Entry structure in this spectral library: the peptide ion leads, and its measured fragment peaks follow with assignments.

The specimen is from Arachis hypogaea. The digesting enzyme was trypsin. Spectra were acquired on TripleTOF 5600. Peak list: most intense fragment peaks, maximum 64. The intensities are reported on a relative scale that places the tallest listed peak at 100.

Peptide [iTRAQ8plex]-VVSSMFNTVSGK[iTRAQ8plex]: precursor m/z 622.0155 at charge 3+
(103.051 : 15)
(110.069 : 53)
(130.064 : 14)
(136.071 : 37)
(141.086 : 17)
(141.096 : 23)
(143.098 : 40)
(145.098 : 42)
(147.107 : 21)
(153.106 : 23)
(158.092 : 15)
(159.089 : 34)
(161.107 : 18)
(163.107 : 16)
(167.082 : 15)
(175.116 : 37)
(183.147 : 15)
(201.179 : 100)
(203.182 : 32)
(205.187 : 18)
(215.116 : 16)
(219.189 : 81)
(221.193 : 21)
(259.090 : 27)
(288.197 : 19)
(305.213 : 44) <tag ion>
(323.216 : 34)
(362.225 : 24)
(376.251 : 15)
(404.266 : 16)
(404.282 : 68) <b1+>
(451.317 : 96) <y1+>
(452.278 : 30)
(491.298 : 15)
(503.348 : 40) <b2+>
(508.344 : 23) <y2+>
(509.312 : 32)
(545.306 : 20)
(551.345 : 19)
(564.389 : 30)
(564.423 : 16)
(567.349 : 17)
(595.365 : 47) <y3+>
(595.385 : 44)
(610.872 : 14)
(660.404 : 17)
(676.400 : 16)
(677.422 : 18) <b4+>
(689.442 : 33)
(689.476 : 14)
(690.467 : 14)
(694.443 : 23) <y4+>
(714.426 : 23)
(733.441 : 15)
(785.455 : 19)
(790.465 : 22)
(808.459 : 18) <b5+>
(833.482 : 18)
(922.496 : 15)
(955.552 : 14)
(1015.631 : 19)
(1069.576 : 55) <b7+>
(1070.594 : 17)
(1152.604 : 16) <b8-H2O+>
Estimated confidence: 0.99

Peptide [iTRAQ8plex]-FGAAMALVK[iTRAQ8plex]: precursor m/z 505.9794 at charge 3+
(104.051 : 13) <Imm-M>
(110.071 : 5)
(129.100 : 6)
(130.084 : 5)
(136.074 : 6)
(141.093 : 7)
(143.100 : 13)
(145.097 : 7)
(145.107 : 12)
(147.108 : 9)
(157.133 : 4)
(161.111 : 5)
(163.109 : 5)
(175.092 : 6)
(185.164 : 6)
(201.182 : 45)
(203.083 : 7) <internal AM>
(203.183 : 15)
(205.190 : 4)
(211.183 : 5)
(213.116 : 5)
(215.121 : 12)
(219.193 : 33)
(221.193 : 8)
(233.134 : 4)
(305.210 : 16) <tag ion>
(332.198 : 4)
(388.283 : 4)
(418.297 : 6)
(424.285 : 7) <a1+>
(434.266 : 4)
(450.311 : 4)
(451.318 : 100) <y1+>
(452.270 : 25)
(452.285 : 27) <b1+>
(509.286 : 13)
(509.310 : 38) <b2+>
(550.365 : 18)
(550.382 : 27) <y2+>
(550.401 : 14)
(550.419 : 5)
(552.332 : 9)
(552.350 : 16) <a3+>
(580.337 : 74) <b3+>
(581.356 : 10)
(623.385 : 13) <a4+>
(650.377 : 4)
(651.379 : 96) <b4+>
(651.406 : 22)
(652.423 : 5)
(663.445 : 5)
(663.468 : 5) <y3+>
(663.490 : 8)
(734.520 : 6) <y4+>
(754.445 : 7)
(782.377 : 7)
(782.411 : 42) <b5+>
(782.441 : 23)
(825.471 : 4)
(853.441 : 25) <b6+>
(853.477 : 29)
(853.515 : 4)
(854.496 : 4)
(966.565 : 4)
Estimated confidence: 0.99